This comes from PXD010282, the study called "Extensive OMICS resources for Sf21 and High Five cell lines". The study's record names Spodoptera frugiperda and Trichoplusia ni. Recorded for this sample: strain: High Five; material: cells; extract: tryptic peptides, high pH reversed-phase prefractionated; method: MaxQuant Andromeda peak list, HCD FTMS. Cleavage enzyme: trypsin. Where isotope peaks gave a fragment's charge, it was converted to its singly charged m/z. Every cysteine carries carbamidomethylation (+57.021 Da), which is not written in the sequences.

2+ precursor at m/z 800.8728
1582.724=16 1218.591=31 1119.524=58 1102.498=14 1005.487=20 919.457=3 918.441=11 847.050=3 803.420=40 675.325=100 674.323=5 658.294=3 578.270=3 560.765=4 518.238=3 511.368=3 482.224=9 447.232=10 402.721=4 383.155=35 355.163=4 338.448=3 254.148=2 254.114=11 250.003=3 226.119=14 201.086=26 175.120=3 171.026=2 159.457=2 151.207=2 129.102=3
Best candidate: [Gln->pyro-Glu]-QAAEVNSDKPMGSQR
Confidence: secure
Elemental formula: C64H105N21O25S | Calculated mass: 1599.7311 Da | Share of listed intensity explained: 88% | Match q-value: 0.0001 | Protein match: Uncharacterized protein LOC113504571 (LOC113504571, A0A7E5WPP9) | Residues: 128-142 | Order not shown by the fragments: Q1-A3, G12-Q14
Labelled peaks: 675.325 [y(6)]; 1119.524 [y(10)]; 803.420 [y(7)]; 383.155 [b(4)]; 1218.591 [y(11)]; 201.086 [AE internal]; 1005.487 [y(9)]; 1102.498 [y(10)-NH3]; 226.119 [a(3)]; 918.441 [y(8)]; 254.114 [b(3)]; 447.232 [y(4)]; 482.224 [b(5)]; 674.323 [y(12) 2+]; 355.163 [a(4)]; 658.294 [y(6)-NH3]; 578.270 [y(5)]; 175.120 [y(1)]